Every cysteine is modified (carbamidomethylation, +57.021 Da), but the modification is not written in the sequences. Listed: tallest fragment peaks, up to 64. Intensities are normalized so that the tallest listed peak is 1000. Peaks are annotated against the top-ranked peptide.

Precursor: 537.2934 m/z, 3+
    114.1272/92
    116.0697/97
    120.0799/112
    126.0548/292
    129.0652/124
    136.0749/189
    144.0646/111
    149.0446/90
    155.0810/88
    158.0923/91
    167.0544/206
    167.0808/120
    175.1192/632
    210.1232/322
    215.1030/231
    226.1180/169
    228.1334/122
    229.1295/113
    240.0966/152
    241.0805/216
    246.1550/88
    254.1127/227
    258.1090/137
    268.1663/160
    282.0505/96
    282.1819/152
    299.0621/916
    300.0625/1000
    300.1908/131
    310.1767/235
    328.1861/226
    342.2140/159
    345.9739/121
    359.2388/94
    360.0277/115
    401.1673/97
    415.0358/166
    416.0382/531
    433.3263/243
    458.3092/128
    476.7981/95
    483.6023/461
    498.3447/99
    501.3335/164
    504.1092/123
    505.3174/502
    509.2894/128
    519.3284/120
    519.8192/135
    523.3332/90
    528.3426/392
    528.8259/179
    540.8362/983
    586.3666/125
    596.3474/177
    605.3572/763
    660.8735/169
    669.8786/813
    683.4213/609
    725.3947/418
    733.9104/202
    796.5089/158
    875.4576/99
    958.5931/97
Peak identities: 175.1192 (y1), 246.1550 (y2), 359.2388 (y3), 458.3092 (y4), 586.3666 (y5), 683.4213 (y6), 342.2140 (y6^2), 796.5089 (y7), 505.3174 (y9^2), 540.8362 (y10^2), 605.3572 (y11^2), 669.8786 (y12^2), 733.9104 (y13^2), 144.0646 (b1), 401.1673 (b3), 158.0923 (y1-17), 229.1295 (y2-17), 596.3474 (y11-18^2), 660.8735 (y12-18^2), 725.3947 (y13-17^2), 254.1127 (b2-18), 116.0697 (a1), 129.0652 (internal-AG), 226.1180 (internal-PQ), 228.1334 (internal-QV), 240.0966 (internal-QE-18), 258.1090 (internal-QE)
Putative peptide: (ac)-TQEEAGRLPQVLAR, 0.99
Mods: acetylation on the N-terminus
Molecular formula: C68H116N22O23
Theoretical neutral mass: 1608.8584 Da
Precursor error: +0.0 ppm
Intensity explained: 48%
Cleavages seen: 12 of 13
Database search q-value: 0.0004
Taxon: Mus musculus

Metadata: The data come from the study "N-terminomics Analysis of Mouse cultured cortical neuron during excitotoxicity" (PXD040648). The biological source of the sample is Mus musculus. Sample details: strain: C57BL/6; material: primary cortical neurons (embryonic, 7 days in vitro); medium: neurobasal medium with B27; extract: N-terminal peptide enrichment (TAILS); fraction: fraction 1. Enzymatic digestion was performed using trypsin. Spectra were recorded on LTQ Orbitrap using HCD fragmentation.